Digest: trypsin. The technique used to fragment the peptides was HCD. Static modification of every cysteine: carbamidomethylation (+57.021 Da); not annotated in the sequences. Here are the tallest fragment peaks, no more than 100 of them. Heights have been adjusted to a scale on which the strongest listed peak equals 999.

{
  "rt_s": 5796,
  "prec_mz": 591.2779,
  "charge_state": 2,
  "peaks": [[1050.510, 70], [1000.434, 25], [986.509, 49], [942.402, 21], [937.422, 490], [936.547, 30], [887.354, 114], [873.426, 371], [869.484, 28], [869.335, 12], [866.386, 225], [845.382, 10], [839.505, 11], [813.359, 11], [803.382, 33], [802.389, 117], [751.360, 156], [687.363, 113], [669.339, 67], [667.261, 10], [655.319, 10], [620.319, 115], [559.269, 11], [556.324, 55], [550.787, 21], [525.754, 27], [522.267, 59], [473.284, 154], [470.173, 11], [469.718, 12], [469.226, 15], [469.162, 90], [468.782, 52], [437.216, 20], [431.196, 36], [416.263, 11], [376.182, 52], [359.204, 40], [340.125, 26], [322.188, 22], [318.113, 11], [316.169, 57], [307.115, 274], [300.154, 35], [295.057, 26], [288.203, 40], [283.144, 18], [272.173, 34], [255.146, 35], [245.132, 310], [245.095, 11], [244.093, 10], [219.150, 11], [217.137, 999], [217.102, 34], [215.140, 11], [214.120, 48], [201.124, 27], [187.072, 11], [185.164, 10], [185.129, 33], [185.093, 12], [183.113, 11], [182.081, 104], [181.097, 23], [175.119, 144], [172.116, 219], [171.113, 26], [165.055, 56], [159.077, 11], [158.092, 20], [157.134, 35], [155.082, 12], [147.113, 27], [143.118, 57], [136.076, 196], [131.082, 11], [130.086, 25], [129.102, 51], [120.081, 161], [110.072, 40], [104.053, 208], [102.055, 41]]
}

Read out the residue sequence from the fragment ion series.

Precursor (2+) at m/z 591.2779: neutral mass 1180.541 Da.

From the C-terminus, the y series, with water plus one proton (19.018) as its origin:
y1 175.119: +156.101 = R
y2 288.203: +113.084 = L/I
y3 416.263: +128.060 = Q
y4 473.284: +57.021 = G
y5 620.319: +147.035 = M(+15.99)
y6 751.360: +131.041 = M
y7 866.386: +115.026 = D
y8 937.422: +71.036 = A
y9 1050.510: +113.088 = L/I
Intact peptide (MH+) less the final y ion: 131.04 = M

b ions, from the N-terminus, starting at a proton (1.007):
b2 245.132: +244.125 = a gap that fits F + P, or L/I + M (order open)
b3 316.169: +71.037 = A
b4 431.196: +115.027 = D

Sequence matched: MLADMM(ox)GQLR (theoretical mass 1180.540 Da). The masses do not tell L from I, so that choice is not read from the ladders.

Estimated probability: 0.98
Peak assignments:
mz,ion
175.119,y1
288.203,y2
416.263,y3
473.284,y4
620.319,y5
751.360,y6
376.182,y6++
866.386,y7
937.422,y8
1050.510,y9
525.754,y9++
245.132,b2
316.169,b3
431.196,b4
158.092,y1-NH3
556.324,y5-CH4SO
687.363,y6-CH4SO
802.389,y7-CH4SO
873.426,y8-CH4SO
986.509,y9-CH4SO
217.137,a2
157.134,int. LA-CO
159.077,int. AD-CO
185.129,int. LA
187.072,int. AD
300.154,int. LAD
318.113,int. ADM
104.053,imm M